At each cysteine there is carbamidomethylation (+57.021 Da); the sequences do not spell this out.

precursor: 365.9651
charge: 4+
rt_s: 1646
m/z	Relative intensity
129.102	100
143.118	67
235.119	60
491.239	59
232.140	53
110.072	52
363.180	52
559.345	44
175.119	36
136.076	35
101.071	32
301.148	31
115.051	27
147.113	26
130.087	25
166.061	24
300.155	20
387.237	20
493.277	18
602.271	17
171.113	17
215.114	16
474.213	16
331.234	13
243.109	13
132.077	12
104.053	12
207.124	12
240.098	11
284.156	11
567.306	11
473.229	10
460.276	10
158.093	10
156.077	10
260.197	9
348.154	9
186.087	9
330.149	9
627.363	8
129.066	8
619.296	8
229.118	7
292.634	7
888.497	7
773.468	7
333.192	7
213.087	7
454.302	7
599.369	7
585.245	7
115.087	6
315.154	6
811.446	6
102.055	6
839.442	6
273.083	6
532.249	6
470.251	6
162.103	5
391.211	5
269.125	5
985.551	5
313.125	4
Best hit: LKPHPDYRPPLK
Assignment confidence: 99%
Also possible: none in contention
PTMs: none
Chemical formula: C69H109N19O16
Monoisotopic mass: 1459.8300 Da
Mass error: +0.9 ppm
Cleavages seen: 6 of 11
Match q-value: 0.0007
Precursor neutral mass: 1459.831 Da
Residues whose order the peaks leave open: L1-H4, Y7-R8
Fragment ions:
  110.072 H immonium
  129.102 y(1)-H2O
  130.087 y(1)-NH3
  136.076 Y immonium
  147.113 y(1)
  260.197 y(2)
  387.237 y(6)^2
  454.302 y(4)
  493.277 y(8)^2
  773.468 y(6)
  888.497 y(7)
  985.551 y(8)

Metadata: The digesting enzyme was trypsin. Measured on Q Exactive HF (HCD).